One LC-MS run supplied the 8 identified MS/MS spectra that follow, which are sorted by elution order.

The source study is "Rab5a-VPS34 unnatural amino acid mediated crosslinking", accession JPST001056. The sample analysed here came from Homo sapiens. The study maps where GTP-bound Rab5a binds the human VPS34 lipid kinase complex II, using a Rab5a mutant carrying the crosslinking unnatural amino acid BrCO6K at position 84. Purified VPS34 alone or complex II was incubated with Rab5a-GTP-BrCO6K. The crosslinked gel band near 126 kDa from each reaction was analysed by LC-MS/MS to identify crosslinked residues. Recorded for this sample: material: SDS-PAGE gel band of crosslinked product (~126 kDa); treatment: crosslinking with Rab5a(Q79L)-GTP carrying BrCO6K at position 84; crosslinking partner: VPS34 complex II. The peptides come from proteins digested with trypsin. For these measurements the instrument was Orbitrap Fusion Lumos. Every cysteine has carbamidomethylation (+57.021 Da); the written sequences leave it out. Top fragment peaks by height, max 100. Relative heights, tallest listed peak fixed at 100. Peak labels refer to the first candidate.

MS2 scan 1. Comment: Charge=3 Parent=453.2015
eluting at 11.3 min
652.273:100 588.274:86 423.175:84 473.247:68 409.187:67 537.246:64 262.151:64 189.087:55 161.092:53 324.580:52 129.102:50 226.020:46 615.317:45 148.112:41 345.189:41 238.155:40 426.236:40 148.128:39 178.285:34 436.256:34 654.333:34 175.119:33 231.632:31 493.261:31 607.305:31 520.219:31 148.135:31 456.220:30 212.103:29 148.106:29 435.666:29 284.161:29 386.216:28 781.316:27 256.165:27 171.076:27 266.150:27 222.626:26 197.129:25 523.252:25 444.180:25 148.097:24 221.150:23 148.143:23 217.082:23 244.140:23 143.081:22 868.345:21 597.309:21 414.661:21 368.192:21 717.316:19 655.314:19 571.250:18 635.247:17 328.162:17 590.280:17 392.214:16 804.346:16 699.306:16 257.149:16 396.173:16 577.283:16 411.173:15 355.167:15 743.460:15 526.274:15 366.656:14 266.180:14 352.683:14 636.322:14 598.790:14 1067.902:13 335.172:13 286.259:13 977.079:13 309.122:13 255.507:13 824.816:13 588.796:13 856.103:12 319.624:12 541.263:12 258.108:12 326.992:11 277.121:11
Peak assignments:
161.09: a2
171.08: b2-18
175.12: y1
189.09: b2
244.14: y2-18
258.11: b3-18
262.15: y2
345.19: y3-64
409.19: y3
473.25: y4-64
520.22: y4-17
537.25: y4
577.28: b6
588.27: y5-64
635.25: y5-17
652.27: y5
717.32: y6-64
781.32: y6
804.35: y7-64
868.35: y7
Rank 1: TSSTLSEDQM[+15.9949]SR
Assignment confidence: 99%
Not ruled out: n/a

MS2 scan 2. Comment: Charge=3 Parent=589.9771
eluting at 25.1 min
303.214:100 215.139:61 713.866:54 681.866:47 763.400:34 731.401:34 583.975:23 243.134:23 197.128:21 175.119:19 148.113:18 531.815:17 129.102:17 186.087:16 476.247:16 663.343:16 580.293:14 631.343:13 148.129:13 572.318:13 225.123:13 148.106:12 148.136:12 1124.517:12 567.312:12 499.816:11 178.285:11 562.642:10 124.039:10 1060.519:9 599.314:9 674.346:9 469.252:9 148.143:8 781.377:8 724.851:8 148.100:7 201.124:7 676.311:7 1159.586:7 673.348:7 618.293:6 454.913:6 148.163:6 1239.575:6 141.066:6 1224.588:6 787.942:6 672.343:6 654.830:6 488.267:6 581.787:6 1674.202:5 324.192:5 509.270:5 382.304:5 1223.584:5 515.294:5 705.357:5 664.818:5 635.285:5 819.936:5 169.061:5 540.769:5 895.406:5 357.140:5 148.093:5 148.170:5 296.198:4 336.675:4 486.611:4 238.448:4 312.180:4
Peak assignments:
175.12: y1
201.12: VT internal
215.14: a2
225.12: b2-18
243.13: b2
303.21: y2
324.19: b3-18
469.25: y7(2+)
476.25: y11(3+)
509.27: y12(3+)
515.29: y4
567.31: y9-64(2+)
583.98: precursor-18(3+)
599.31: y9(2+)
631.34: y10-64(2+)
654.83: y10-17(2+)
663.34: y10(2+)
681.87: y11-64(2+)
705.36: y11-17(2+)
713.87: y11(2+)
724.85: b12-17(2+)
731.40: y12-64(2+)
763.40: y12(2+)
787.94: y13-64(2+)
819.94: y13(2+)
Rank 1: ELVTQM[+15.9949]IHREPDKR
Assignment confidence: 99%
Not ruled out: n/a

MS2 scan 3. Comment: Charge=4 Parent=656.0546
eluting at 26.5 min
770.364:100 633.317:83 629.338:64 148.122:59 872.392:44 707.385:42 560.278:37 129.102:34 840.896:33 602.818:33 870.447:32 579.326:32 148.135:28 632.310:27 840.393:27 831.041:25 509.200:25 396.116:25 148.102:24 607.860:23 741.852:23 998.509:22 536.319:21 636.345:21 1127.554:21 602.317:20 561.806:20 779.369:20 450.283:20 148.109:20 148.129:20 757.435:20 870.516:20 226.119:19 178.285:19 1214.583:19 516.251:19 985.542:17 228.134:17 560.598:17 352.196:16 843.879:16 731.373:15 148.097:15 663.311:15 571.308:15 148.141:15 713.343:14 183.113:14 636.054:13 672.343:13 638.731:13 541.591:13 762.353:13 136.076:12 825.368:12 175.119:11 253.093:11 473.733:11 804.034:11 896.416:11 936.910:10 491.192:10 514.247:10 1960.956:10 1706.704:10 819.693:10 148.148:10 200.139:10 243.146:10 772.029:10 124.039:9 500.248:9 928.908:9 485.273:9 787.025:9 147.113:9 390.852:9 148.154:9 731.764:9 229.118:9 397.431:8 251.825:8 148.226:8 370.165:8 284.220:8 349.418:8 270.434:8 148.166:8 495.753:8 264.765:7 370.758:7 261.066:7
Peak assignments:
129.10: y1-18
136.08: immonium Y
147.11: y1
200.14: a2
228.13: b2
450.28: y3
485.27: b4
579.33: y4
632.31: b5
663.31: y10-17(2+)
707.39: y5
713.34: y11-18(2+)
731.37: b6
741.85: y12-18(2+)
770.36: y13-18(2+)
779.37: y13(2+)
843.88: y14-18(2+)
870.45: y6
872.39: y15-18(2+)
936.91: y16-18(2+)
998.51: y7
1127.55: y8
1214.58: y9
Rank 1: LNKEM[+15.9949]VEGM[+15.9949]GGTQSEQYQEFRK
Assignment confidence: 99%
Not ruled out: n/a

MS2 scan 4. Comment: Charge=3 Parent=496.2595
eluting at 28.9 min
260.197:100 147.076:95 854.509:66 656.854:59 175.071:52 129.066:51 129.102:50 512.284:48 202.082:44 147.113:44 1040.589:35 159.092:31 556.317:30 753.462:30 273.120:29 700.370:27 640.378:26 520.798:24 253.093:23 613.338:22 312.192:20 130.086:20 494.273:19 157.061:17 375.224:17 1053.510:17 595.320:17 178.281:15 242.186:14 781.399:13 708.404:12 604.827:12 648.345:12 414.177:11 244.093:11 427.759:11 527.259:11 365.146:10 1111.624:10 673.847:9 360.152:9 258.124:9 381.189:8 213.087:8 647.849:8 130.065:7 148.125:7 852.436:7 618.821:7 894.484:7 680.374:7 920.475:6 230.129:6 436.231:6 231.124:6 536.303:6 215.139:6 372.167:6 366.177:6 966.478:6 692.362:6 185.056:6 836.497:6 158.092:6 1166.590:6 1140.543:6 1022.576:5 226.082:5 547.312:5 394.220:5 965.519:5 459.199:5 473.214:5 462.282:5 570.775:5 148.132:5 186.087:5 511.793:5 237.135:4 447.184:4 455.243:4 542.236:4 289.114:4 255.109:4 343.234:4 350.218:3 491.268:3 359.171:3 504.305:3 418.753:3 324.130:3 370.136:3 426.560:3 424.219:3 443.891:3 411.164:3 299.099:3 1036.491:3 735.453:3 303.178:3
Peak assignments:
129.10: y1-18
130.09: y1-17
147.08: a2
147.11: y1
157.06: b2-18
158.09: NA-28 internal
159.09: immonium W
175.07: b2
186.09: NA internal
202.08: SN internal
215.14: TL internal
230.13: AW-28 internal
242.19: y2-18
244.09: b3-18
253.09: HD internal
255.11: SNA-18 internal
258.12: AW internal
260.20: y2
273.12: SNA internal
289.11: SSN internal
343.23: TLK internal
359.17: AWT internal
360.15: SSNA internal
366.18: HDL internal
372.17: NAW internal
375.22: y3
381.19: KHD internal
418.75: y7-18(2+)
427.76: y7(2+)
447.18: b5
459.20: SNAW internal
473.21: NAWT internal
494.27: y4-18
511.79: y8-18(2+)
512.28: y4
520.80: y8(2+)
547.31: y9-18(2+)
556.32: y9(2+)
604.83: y10-17(2+)
613.34: y10(2+)
640.38: y5
647.85: y11-18(2+)
648.35: y11-17(2+)
656.85: y11(2+)
700.37: y12(2+)
735.45: y6-18
753.46: y6
836.50: y7-18
854.51: y7
1022.58: y8-18
1040.59: y8
1111.62: y9
Rank 1: SSSNAWTLKHDLK
Assignment confidence: 99%
Not ruled out: n/a

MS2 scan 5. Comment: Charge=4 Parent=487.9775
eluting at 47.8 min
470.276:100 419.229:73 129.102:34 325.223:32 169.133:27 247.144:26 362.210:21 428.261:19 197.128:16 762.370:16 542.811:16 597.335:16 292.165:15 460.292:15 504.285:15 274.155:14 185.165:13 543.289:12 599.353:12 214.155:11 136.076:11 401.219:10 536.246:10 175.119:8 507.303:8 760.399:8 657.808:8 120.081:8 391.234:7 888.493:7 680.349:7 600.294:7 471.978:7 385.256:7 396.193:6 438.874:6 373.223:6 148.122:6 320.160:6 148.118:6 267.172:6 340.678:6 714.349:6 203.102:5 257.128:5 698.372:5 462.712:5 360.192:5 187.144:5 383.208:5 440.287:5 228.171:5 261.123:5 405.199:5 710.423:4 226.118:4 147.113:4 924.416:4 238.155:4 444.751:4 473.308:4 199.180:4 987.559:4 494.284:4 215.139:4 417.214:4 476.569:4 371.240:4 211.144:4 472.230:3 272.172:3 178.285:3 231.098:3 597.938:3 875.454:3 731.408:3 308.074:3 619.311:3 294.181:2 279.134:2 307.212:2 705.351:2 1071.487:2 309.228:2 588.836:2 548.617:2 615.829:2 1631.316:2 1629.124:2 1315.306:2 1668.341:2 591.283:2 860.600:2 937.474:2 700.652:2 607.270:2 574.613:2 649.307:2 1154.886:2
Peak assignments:
120.08: immonium F
175.12: y1
308.07: b2
340.68: y6(2+)
371.24: y3
396.19: y7-18(2+)
405.20: y7(2+)
428.26: y4
438.87: y11(3+)
462.71: y8(2+)
471.98: precursor-64(4+)
472.23: precursor-64(4+) iso1
476.57: y12(3+)
536.25: y9(2+)
543.29: y5
591.28: y10-18(2+)
600.29: y10(2+)
657.81: y11(2+)
680.35: y6
705.35: y12-18(2+)
714.35: y12(2+)
924.42: y8
1071.49: y9
Rank 1: M[+15.9949]CTLIDKFDEHDGPVR
Assignment confidence: 99%
Not ruled out: n/a

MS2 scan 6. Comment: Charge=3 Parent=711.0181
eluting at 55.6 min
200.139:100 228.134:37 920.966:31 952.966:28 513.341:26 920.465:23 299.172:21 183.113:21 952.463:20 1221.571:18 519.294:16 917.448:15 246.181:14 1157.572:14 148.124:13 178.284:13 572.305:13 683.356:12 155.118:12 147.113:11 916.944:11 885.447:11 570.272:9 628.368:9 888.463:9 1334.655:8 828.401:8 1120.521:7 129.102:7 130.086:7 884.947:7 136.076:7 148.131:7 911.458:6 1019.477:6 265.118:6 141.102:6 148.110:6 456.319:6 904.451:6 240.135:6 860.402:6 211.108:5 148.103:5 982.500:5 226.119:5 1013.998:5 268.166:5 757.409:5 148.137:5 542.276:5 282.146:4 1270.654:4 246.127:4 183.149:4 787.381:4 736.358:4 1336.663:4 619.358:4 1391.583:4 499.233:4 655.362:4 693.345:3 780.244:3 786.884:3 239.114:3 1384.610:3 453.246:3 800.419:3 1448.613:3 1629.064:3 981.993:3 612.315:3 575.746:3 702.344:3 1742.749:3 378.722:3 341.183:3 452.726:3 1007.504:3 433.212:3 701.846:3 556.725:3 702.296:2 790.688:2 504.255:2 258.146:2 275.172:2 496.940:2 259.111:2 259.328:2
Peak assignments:
129.10: y1-18
130.09: y1-17
147.11: y1
200.14: a2
211.11: b2-17
228.13: b2
239.11: TH internal
246.18: y2
268.17: GPI internal
282.15: b3-17
299.17: b3
433.21: ALM[+15.9949]T internal
452.73: y8(2+)
453.25: THIT internal
456.32: y4
499.23: LM[+15.9949]TH internal
513.34: y5
628.37: y6
736.36: y13(2+)
757.41: y7
786.88: y14(2+)
787.38: y14(2+) iso1
828.40: y15-64(2+)
860.40: y15(2+)
884.95: y16-64(2+)
885.45: y16-64(2+) iso1
904.45: y8
916.94: y16(2+)
917.45: y16(2+) iso1
920.47: y17-64(2+)
920.97: y17-64(2+) iso1
952.46: y17(2+)
952.97: y17(2+) iso1
1019.48: y9
1120.52: y10
1157.57: y11-64
1221.57: y11
1270.65: y12-64
1334.66: y12
Rank 1: NLALM[+15.9949]THITTDM[+15.9949]EDGPIVK
Assignment confidence: 99%
Not ruled out: n/a

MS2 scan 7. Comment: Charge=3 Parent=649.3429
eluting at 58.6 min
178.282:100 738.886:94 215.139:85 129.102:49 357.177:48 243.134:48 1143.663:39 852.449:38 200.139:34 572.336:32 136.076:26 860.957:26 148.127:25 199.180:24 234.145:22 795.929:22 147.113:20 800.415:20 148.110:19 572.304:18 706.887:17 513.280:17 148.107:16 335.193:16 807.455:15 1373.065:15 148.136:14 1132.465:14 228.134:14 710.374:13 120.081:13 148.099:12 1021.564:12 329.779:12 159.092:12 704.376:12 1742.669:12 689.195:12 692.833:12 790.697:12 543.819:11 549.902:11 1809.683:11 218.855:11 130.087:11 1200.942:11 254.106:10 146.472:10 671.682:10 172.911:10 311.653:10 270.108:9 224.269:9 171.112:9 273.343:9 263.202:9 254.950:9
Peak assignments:
129.10: y1-18
130.09: y1-17
147.11: y1
215.14: a2
234.15: y2
243.13: b2
335.19: y3
357.18: b3
572.34: y10(2+)
706.89: y13-64(2+)
710.37: y12(2+)
738.89: y13(2+)
852.45: y15(2+)
1143.66: y10
Rank 1: LENIGM[+15.9949]EPLEKLEVTSK
Assignment confidence: 99%
Not ruled out: n/a

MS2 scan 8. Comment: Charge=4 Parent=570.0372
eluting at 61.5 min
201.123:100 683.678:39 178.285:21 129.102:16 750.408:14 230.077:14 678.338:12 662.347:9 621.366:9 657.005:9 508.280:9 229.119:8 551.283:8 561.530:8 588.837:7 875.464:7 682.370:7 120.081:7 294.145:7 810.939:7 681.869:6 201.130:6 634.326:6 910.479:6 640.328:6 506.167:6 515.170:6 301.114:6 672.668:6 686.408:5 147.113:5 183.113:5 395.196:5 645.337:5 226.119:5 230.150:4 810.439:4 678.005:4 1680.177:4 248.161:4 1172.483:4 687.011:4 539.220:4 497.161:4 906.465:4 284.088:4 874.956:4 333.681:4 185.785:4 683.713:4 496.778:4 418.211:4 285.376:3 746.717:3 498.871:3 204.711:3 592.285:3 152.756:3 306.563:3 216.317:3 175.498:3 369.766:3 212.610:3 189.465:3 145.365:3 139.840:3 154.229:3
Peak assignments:
129.10: y1-18
147.11: y1
201.12: a2
229.12: b2
230.08: DN internal
230.15: y2-18
248.16: y2
301.11: DNA internal
395.20: y3
496.78: y8(2+)
508.28: y4
588.84: y10(2+)
621.37: y5
645.34: y17(3+)
681.87: y12(2+)
682.37: y12(2+) iso1
683.68: y18(3+)
686.41: y6-64
750.41: y6
810.44: y14(2+)
810.94: y14(2+) iso1
874.96: y15(2+)
875.46: y15(2+) iso1
910.48: y16(2+)
Rank 1: DLDNAEEKADALNKELLM[+15.9949]TK
Assignment confidence: 99%
Not ruled out: n/a